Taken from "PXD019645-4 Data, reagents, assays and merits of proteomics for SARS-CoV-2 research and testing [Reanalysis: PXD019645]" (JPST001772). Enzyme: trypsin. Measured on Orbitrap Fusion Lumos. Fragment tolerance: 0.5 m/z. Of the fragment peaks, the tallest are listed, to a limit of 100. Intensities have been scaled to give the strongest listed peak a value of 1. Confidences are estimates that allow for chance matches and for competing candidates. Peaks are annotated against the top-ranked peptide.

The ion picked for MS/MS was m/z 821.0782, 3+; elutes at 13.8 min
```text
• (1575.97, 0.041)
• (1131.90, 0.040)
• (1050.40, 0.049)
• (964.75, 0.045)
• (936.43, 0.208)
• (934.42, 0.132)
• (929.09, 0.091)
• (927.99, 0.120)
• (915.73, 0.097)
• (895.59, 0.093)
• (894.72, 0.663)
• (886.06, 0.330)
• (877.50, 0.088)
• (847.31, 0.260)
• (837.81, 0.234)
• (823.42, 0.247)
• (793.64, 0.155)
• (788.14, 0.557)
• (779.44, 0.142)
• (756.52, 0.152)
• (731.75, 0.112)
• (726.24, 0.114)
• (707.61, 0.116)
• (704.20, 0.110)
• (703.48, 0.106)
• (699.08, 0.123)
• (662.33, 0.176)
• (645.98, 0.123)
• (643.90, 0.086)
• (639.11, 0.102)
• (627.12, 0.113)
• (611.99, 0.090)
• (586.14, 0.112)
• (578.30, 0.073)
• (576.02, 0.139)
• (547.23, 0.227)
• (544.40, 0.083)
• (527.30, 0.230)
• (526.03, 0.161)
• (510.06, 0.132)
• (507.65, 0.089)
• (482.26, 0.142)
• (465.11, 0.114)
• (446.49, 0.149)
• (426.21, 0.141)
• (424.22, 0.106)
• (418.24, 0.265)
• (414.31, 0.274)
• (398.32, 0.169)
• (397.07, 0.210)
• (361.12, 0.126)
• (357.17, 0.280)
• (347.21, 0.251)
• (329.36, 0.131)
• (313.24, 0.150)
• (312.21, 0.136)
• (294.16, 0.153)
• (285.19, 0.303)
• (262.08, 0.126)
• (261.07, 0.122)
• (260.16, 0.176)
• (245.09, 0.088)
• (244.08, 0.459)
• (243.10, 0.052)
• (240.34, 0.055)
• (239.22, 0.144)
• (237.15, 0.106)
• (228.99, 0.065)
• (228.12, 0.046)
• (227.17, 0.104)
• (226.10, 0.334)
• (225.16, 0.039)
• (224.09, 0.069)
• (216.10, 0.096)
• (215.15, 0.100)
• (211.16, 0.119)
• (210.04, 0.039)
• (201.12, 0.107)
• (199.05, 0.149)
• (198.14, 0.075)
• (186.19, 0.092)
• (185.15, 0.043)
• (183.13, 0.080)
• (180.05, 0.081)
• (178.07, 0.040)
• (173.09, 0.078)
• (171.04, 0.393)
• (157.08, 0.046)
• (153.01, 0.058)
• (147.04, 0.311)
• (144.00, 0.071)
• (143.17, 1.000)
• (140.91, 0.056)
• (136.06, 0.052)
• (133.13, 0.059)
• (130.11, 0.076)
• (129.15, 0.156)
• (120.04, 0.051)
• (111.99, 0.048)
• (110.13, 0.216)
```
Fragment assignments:
  147.04 y1 +K
  260.16 y2 +I
  347.21 y3 +S
  418.24 y4 +A
  547.23 y5 +E
  643.90 y11^2+
  788.14 y13^2+ +C[Carbamidomethyl]Q
  894.72 y15^2+ +NV
  171.04 b2 +GL
  285.19 b3 +N
  414.31 b4 +E
  527.30 b5 +L
  129.15 y1-18
  243.10 y2-17
  153.01 b2-18
  143.17 a2
  110.13 imm(H)
  120.04 imm(F)
First choice: GLNELM[Oxidation]NVC[Carbamidomethyl]QHVLDKFEASIK (high)
Modifications: oxidation on M6 and carbamidomethylation on C9
Error: -0.5 ppm
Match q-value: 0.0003
Measured neutral mass: 2460.213 Da